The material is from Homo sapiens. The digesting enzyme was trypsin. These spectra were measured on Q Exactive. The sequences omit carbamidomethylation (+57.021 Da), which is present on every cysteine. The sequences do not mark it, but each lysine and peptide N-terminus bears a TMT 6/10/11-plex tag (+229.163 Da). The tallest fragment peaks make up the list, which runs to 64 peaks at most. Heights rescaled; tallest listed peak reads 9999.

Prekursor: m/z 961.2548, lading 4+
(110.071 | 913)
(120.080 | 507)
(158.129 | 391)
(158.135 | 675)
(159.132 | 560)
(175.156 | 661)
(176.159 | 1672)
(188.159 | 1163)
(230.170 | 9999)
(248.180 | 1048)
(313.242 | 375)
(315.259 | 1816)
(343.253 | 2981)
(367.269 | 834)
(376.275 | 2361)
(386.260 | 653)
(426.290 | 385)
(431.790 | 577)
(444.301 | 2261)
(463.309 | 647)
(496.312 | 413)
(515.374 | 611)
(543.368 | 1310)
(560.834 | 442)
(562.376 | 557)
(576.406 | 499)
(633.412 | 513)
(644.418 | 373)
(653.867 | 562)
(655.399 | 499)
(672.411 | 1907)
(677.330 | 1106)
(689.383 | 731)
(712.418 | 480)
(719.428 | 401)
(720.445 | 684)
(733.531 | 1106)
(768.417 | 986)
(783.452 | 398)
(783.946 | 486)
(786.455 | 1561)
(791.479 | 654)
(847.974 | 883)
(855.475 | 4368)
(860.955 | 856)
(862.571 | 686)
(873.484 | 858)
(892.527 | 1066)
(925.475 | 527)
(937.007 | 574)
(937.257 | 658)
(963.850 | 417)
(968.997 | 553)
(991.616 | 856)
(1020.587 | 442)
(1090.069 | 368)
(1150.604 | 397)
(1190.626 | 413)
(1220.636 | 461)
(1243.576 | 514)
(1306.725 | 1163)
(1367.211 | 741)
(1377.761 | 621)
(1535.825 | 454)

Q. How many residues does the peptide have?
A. The peptide is 27 residues long.

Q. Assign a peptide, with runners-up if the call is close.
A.
1. LTVENS[+79.9663]PKQEAGISEGQGTAGEEEEKK	firm

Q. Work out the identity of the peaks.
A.
230.170: intact tag
315.259: a1
343.253: b1
367.269: y2(2+)
376.275: y1
426.290: b2-H2O
431.790: y3(2+)
444.301: b2
496.312: y4(2+)
515.374: a3
543.368: b3
560.834: y5(2+)
644.418: a4
653.867: y7(2+)
655.399: b8-H3PO4(2+)
672.411: b4
689.383: y8(2+)
712.418: int(PKQE)
719.428: b9-H3PO4(2+)
733.531: y2
768.417: b9(2+)
783.452: int(PKQEA)
783.946: b10-H3PO4(2+)
786.455: b5
847.974: b12-H3PO4(2+)
855.475: b6-H3PO4
860.955: y12(2+)
862.571: y3
925.475: y13(2+)
963.850: y21(3+)
968.997: y14(2+)
991.616: y4
1306.725: y7
1377.761: y8
1535.825: b9

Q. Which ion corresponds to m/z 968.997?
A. Ion: y14(2+). m/z: 968.997. Corresponds to the last 14 residues (SEGQGTAGEEEEKK), charge 2+.